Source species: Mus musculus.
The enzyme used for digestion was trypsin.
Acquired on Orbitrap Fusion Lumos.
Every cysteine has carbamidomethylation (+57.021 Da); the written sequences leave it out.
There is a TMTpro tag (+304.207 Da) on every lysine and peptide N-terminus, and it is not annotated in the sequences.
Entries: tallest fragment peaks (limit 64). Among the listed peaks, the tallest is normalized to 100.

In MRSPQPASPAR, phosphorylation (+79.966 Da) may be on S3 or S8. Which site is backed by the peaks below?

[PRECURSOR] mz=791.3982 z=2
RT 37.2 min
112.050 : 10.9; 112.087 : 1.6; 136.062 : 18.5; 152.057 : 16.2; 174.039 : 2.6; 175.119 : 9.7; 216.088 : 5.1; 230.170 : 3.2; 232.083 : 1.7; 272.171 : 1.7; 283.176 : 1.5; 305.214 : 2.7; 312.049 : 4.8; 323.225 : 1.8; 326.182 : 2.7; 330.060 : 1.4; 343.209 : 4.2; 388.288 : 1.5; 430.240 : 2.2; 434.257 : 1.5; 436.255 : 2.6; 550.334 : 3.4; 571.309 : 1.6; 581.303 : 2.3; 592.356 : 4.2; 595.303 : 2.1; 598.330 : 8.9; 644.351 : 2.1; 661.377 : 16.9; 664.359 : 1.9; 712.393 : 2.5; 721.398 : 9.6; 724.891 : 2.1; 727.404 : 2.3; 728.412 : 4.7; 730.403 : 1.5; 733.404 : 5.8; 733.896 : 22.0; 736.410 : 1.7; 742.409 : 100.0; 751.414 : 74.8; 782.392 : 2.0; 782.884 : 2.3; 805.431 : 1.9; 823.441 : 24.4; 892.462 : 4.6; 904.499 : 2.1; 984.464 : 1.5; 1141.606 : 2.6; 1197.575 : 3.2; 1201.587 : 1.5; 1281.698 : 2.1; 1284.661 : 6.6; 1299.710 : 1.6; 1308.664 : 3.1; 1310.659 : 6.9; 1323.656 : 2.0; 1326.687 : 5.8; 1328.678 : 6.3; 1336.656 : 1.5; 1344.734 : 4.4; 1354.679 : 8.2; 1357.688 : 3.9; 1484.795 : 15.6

Compatible with y4 at 430.240, y6 at 598.330 and y8 at 823.441: S3. Not compatible: S8. S3 is the modified position, so the peptide reads MRS[+79.9663]PQPASPAR.

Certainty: 0.99
Fragment assignments: immonium R-NH3 112.087; y1 175.119; tag ion 305.214; y3-NH3 326.182; y3 343.209; y4 430.240; b1 436.255; b8-H3PO4²⁺ 571.309; y6-NH3 581.303; b2 592.356; y6 598.330; b3-H3PO4 661.377; precursor-H3PO4²⁺ 742.409; precursor-H2O²⁺ 782.392; precursor-NH3²⁺ 782.884; y8-H2O 805.431; y8 823.441; y9-H3PO4 892.462; b5 984.464; b8-H3PO4 1141.606